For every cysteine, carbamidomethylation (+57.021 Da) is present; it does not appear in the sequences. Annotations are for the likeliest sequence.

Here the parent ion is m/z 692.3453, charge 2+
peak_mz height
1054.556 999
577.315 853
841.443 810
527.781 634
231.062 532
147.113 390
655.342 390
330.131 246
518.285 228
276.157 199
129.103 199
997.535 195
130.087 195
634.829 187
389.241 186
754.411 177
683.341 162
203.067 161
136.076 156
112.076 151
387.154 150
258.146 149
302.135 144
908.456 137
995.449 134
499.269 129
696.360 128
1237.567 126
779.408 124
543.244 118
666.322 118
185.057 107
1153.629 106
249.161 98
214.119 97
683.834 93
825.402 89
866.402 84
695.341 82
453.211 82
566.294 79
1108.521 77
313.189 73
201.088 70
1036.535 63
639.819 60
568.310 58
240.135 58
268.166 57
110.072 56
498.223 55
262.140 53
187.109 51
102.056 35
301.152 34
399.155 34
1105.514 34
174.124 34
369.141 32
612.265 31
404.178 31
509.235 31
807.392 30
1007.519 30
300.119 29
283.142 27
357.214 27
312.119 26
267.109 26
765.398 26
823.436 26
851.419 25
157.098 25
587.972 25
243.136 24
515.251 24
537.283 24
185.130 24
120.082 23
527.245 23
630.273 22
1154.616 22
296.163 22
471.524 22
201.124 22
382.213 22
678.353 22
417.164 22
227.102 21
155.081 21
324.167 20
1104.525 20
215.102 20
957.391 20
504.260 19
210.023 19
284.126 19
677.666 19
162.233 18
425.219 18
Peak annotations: 147.11 y(1) +K, 276.16 y(2) +E, 389.24 y(3) +L, 518.29 y(4) +E, 655.34 y(5) +H, 754.41 y(6) +V, 997.54 y(8) +KN(deam), 499.27 y(8)²⁺, 1054.56 y(9) +G, 527.78 y(9)²⁺, 1153.63 y(10) +V, 577.32 y(10)²⁺, 634.83 y(11)²⁺ +D, 231.06 b(2) +DD, 330.13 b(3) +V, 387.15 b(4) +G, 515.25 b(5) +K, 630.27 b(6) +N(deam), 866.40 b(8) +VH, 995.45 b(9) +E, 498.22 b(9)²⁺, 1108.52 b(10) +L, 1237.57 b(11) +E, 129.10 y(1)-H2O, 130.09 y(1)-NH3, 258.15 y(2)-H2O, 1036.54 y(9)-H2O, 568.31 y(10)-H2O²⁺, 312.12 b(3)-H2O, 369.14 b(4)-H2O, 612.27 b(6)-H2O, 203.07 a(2), 302.14 a(3), 683.34 p-H2O²⁺, 683.83 p-NH3²⁺, 157.10 int VG, 187.11 int DV-CO, 215.10 int DV, 243.14 int EL, 267.11 int HE, 301.15 int GKN(deam), 509.24 int HELE, 102.06 E immonium, 110.07 H immonium
Shortlist:
#1 DDVGKN(deam)VHELEK (99%)
Modifications: deamidation on N6; Precursor mass error: +6.0 ppm

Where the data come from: The biological source of the sample is Homo sapiens. Sample conditions: material: colorectal tissue, microdissected cells (FFPE); clinical group: adenoma. Digestion protease: trypsin. Fragmentation method: HCD.